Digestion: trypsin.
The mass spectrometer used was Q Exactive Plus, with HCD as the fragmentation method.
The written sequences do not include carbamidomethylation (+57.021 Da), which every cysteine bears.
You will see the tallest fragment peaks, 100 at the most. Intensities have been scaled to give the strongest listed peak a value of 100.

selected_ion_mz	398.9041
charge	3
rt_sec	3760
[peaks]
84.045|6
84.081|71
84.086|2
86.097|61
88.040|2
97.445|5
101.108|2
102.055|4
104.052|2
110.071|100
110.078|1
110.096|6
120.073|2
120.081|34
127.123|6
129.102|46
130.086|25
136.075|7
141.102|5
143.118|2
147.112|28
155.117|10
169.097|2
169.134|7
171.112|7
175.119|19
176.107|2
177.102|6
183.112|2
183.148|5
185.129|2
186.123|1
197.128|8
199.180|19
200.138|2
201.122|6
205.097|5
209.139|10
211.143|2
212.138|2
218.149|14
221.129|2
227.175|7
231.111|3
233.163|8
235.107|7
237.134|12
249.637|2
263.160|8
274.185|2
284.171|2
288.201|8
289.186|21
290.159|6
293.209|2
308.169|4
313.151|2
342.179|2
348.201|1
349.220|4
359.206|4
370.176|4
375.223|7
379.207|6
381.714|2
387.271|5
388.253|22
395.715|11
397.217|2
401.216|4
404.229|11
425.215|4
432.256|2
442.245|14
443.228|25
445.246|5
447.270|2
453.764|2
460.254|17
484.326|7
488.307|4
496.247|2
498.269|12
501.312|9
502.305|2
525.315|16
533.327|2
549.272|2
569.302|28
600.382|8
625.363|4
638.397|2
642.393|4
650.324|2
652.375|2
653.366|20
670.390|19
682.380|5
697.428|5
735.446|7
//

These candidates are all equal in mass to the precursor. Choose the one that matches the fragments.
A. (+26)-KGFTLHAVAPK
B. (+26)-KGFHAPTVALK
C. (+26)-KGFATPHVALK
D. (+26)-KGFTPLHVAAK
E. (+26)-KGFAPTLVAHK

D, namely (+26)-KGFTPLHVAAK. Match counts for b and y ions: 6 for A, 4 for B, 4 for C, 15 for D and 5 for E.

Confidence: highly likely, 85%
Peaks accounted for: immonium H (110.071); immonium K-NH3 (84.081); immonium L/I (86.097); y1-H2O (129.102); immonium F (120.081); y1 (147.112); y1-NH3 (130.086); b4-NH3 (443.228); y4 (388.253); y3 (289.186); b6-NH3 (653.366); b6 (670.390); b4 (460.254); y5 (525.315); b4-H2O (442.245); y2 (218.149); internal-HV (237.134); b7-NH3^2 (395.715); b7^2 (404.229); internal-HV-CO (209.139); b1 (155.117); y5^2 (263.160); internal-VA (171.112); y7 (735.446); internal-GF-CO (177.102); a1 (127.123); internal-HVAA (379.207); y2-NH3 (201.122); internal-PL-CO (183.148); b8-NH3^2 (445.246); internal-GF (205.097); internal-HVA (308.169); b3 (359.206); a6 (642.393); a4 (432.256); y6 (638.397); internal-VA-CO (143.118); y2-H2O (200.138); b8^2 (453.764); b2 (212.138); b6-H2O (652.375); b3-NH3 (342.179); internal-PLHV (447.270); internal-PL (211.143); immonium K (101.108); internal-PLH (348.201)